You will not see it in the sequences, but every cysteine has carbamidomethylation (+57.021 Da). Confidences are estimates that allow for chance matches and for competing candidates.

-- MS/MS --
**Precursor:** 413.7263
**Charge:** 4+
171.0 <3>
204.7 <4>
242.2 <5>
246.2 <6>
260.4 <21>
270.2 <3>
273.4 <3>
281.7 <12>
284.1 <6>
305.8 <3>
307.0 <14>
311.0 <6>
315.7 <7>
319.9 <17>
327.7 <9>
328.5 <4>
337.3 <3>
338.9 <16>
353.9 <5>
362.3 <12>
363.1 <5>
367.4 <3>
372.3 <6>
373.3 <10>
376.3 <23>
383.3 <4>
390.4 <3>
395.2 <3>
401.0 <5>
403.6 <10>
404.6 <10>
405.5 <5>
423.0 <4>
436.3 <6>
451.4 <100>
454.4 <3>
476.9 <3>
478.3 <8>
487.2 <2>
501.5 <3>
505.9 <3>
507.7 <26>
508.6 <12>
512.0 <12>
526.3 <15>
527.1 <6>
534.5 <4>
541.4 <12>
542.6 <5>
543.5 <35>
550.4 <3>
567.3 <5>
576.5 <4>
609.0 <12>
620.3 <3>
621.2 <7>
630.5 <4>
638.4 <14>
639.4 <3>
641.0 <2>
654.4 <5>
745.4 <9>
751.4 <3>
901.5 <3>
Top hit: KHAVMAIGVDEEPKK
Estimated confidence: 99%
Lower-ranked matches: nothing close
Theoretical neutral mass: 1650.8763 Da
Measured neutral mass: 1650.876 Da
Stretches of unproven order: K1-A3, P13-K15
Identified fragments:
451.4: y8²⁺
543.5: y10²⁺
507.7: y9²⁺
376.3: b7²⁺
319.9: b6²⁺
338.9: y9³⁺
638.4: b6
609.0: y11²⁺
512.0: b10²⁺
373.3: y6²⁺
404.6: b8²⁺
745.4: y6
372.3: y3
436.3: b4
567.3: b5
423.0: y7²⁺
639.4: b6 13C
901.5: y8
337.3: b3
751.4: b7
620.3: b6-H2O
641.0: b12²⁺

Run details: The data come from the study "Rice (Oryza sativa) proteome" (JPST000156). The analysed material came from Oryza sativa. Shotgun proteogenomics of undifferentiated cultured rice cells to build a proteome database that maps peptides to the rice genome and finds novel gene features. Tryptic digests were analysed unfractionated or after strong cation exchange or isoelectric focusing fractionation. Sample details: material: undifferentiated cultured cells; extract: tryptic digest. Cleaved with trypsin. The measurements were made on LTQ Orbitrap. Fragment tolerance: 0.5 m/z.